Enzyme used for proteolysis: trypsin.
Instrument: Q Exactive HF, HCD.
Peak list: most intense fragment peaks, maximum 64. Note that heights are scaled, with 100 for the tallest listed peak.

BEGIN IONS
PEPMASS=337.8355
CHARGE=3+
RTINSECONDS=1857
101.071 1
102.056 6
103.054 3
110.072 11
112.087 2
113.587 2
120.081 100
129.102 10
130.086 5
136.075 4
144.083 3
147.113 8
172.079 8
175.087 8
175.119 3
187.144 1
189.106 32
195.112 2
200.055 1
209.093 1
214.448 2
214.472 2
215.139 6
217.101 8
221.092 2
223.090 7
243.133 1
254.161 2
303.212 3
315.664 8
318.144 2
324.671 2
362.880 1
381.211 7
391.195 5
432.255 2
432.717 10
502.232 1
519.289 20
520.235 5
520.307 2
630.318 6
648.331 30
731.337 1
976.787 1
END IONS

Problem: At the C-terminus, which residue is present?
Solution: The residue is lysine (K).

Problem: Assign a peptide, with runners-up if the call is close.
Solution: FCLESERK
Est. probability: 0.99
Lower-ranked matches: -

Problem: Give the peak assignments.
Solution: 102.056: imm(E) | 112.087: imm(R-NH3) | 120.081: imm(F) | 129.102: y1-H2O | 130.086: y1-NH3 | 147.113: y1 | 189.106: int. CL-CO | 215.139: int. LE-CO | 217.101: int. CL | 223.090: a2 | 243.133: int. LE | 303.212: y2 | 315.664: y5-H2O²⁺ | 324.671: y5²⁺ | 381.211: y6²⁺ | 432.255: y3 | 432.717: y7²⁺ | 519.289: y4 | 630.318: y5-H2O | 648.331: y5

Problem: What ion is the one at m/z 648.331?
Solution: That peak, m/z 648.331, is y5: the last 5 residues (ESERK), charge 1+.

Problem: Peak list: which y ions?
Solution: y1, y2, y3, y4, y5, y6 and y7.

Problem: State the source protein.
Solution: Polyadenylate-binding protein-interacting protein 1 (Paip1, Q8VE62), residues 390 to 397.

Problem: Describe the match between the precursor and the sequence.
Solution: Error in ppm: -0.8 (calculated m/z 337.8358).